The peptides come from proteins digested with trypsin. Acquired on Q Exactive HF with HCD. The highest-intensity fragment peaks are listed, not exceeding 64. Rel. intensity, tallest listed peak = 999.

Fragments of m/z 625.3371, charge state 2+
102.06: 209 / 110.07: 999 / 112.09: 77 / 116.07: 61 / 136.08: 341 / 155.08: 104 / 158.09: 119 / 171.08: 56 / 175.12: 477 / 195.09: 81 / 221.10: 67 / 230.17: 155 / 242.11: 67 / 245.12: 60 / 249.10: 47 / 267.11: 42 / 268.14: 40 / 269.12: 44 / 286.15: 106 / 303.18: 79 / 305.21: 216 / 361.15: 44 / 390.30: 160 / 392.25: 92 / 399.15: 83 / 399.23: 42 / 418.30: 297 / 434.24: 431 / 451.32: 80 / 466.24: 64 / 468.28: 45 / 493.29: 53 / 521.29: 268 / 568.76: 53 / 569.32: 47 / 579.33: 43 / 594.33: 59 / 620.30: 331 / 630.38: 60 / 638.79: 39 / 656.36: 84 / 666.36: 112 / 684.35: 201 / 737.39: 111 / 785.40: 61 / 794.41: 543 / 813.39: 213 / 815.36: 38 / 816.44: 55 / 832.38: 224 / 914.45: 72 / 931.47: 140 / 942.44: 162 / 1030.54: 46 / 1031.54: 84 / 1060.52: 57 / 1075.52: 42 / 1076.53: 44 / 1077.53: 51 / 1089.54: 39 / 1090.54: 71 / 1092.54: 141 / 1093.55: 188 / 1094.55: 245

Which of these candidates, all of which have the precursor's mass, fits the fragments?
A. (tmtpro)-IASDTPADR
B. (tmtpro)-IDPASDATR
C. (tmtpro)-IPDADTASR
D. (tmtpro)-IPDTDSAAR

Answer C: (tmtpro)-IPDADTASR.

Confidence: 0.95
Matched peaks: imm R-NH3 112.09; y1-NH3 158.09; y1 175.12; y2-NH3 245.12; cleaved tag 305.21; a1 390.30; int PDAD 399.15; b1 418.30; y4 434.24; y6 620.30; b3 630.38; y8-NH3 815.36; b5 816.44; y8 832.38